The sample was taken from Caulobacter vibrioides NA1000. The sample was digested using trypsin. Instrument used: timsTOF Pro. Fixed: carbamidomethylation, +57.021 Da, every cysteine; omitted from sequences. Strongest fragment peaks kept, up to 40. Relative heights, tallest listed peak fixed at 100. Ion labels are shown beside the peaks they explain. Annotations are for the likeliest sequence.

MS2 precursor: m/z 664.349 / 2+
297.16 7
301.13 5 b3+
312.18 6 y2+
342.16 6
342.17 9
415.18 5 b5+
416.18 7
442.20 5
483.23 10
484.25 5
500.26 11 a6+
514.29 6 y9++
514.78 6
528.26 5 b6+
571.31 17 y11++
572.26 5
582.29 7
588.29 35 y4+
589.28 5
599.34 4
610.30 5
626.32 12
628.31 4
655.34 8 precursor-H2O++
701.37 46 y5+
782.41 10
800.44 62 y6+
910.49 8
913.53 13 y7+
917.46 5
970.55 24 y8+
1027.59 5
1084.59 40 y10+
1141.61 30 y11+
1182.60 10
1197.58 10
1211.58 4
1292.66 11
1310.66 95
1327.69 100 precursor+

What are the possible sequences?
{"WGGGGIVLFEHR": "almost certain"}

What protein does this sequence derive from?
Beta/gamma crystallin family protein (CCNA_01075, A0A0H3C5H4), residues 55 to 66.

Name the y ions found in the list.
y2, y4, y5, y6, y7, y8, y9, y10 and y11.

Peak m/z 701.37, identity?
You are looking at y5+ at m/z 701.37, which corresponds to the last 5 residues (LFEHR), charge 1+.

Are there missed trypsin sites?
Missed cleavages: none.